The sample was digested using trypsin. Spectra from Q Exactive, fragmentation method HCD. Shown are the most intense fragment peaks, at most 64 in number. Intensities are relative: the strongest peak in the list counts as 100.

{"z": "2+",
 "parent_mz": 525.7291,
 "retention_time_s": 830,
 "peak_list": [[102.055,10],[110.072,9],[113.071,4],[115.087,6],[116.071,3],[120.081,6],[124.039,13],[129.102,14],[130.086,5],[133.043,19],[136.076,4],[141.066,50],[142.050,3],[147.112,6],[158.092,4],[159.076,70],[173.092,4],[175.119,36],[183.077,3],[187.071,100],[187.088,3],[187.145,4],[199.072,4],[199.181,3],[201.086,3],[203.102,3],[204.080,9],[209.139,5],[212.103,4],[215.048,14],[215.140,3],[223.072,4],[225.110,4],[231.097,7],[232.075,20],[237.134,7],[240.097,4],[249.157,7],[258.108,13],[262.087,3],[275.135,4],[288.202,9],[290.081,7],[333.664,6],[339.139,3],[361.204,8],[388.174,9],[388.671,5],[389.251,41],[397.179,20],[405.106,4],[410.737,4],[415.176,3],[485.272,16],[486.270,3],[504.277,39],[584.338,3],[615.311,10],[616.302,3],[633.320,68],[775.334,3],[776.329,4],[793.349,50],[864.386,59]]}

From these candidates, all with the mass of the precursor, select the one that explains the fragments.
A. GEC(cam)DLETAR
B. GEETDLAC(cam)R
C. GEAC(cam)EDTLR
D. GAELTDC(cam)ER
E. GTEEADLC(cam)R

C. Per candidate, the matched b and y ions number 3 for A, 3 for B, 10 for C, 4 for D and 2 for E.

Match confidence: 99%
Peak labels:
102.055	immonium E
133.043	immonium C(cam)
158.092	y1-NH3
159.076	a2
173.092	internal EA-CO
175.119	y1
183.077	internal EA-H2O
187.071	b2
187.145	internal TL-CO
201.086	internal EA
204.080	internal AC(cam)-CO
215.140	internal TL
232.075	internal AC(cam)
240.097	b3-H2O
258.108	b3
262.087	internal C(cam)E-CO
288.202	y2
290.081	internal C(cam)E
388.174	y6-H2O^2
389.251	y3
397.179	y6^2
405.106	internal C(cam)ED
486.270	y4-H2O
504.277	y4
615.311	y5-H2O
633.320	y5
775.334	y6-H2O
776.329	y6-NH3
793.349	y6
864.386	y7